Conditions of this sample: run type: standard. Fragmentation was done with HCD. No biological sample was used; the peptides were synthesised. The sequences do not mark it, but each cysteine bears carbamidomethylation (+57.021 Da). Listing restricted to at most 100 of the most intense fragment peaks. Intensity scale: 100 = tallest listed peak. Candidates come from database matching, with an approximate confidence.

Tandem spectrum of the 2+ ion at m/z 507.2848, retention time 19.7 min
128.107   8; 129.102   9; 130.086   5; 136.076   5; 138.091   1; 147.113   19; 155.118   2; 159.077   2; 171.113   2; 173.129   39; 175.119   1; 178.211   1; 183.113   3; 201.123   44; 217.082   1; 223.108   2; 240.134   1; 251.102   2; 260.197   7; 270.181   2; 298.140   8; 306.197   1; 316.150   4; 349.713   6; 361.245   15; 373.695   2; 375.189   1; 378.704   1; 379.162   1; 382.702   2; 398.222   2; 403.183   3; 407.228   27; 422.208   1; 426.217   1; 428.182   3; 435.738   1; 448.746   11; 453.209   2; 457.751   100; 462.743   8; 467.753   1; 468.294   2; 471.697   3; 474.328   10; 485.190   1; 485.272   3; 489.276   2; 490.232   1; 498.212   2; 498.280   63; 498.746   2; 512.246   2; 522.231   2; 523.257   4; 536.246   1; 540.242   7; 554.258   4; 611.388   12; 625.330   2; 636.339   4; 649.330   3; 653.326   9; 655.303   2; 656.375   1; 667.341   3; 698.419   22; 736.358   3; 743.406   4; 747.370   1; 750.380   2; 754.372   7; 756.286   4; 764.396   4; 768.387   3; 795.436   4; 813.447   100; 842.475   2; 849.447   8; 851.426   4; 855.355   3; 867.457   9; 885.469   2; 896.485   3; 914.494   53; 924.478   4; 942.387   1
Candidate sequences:
1) VTDSHITLK, 99%
Modified residues: none; Mass error: -0.3 ppm; Matched intensity: 83%; Bonds covered: 8 of 8; Neutral mass: 1012.555 Da
Ion assignments:
129.10  y1-H2O
130.09  y1-NH3
147.11  y1
173.13  a2
183.11  b2-H2O
201.12  b2
217.08  internal-TD
260.20  y2
298.14  b3-H2O
306.20  y5 2+
316.15  b3
349.71  y6 2+
361.25  y3
375.19  a4
398.22  y7-H2O 2+
403.18  b4
407.23  y7 2+
448.75  y8-H2O 2+
453.21  internal-DSHI
457.75  y8 2+
474.33  y4
498.28  prec-H2O 2+
512.25  a5
522.23  b5-H2O
540.24  b5
611.39  y5
625.33  a6
653.33  b6
698.42  y6
736.36  b7-H2O
754.37  b7
795.44  y7-H2O
813.45  y7
849.45  b8-H2O
867.46  b8
896.49  y8-H2O
914.49  y8